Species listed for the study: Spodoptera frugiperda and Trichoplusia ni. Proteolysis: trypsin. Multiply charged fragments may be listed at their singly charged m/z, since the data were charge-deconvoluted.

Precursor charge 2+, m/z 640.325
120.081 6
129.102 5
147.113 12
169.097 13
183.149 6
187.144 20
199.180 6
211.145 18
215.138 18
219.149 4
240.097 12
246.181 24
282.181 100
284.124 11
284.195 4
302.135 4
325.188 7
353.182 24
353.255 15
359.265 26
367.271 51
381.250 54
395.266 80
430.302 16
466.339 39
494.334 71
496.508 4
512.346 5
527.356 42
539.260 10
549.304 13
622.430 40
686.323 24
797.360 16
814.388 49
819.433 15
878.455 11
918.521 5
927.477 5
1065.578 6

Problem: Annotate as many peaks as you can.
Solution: 539.26 = y4 | 686.32 = y5 +F | 814.39 = y6 +Q | 927.48 = y7 +I | 240.10 = b2 +[-17.0265]-QQ | 353.18 = b3 +L | 797.36 = y6-17 | 325.19 = a3 | 120.08 = immonium F

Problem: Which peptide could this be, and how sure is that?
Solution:
  [-17.0265]-QQLIQFSNYR [99%]

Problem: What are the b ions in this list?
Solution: b2 and b3.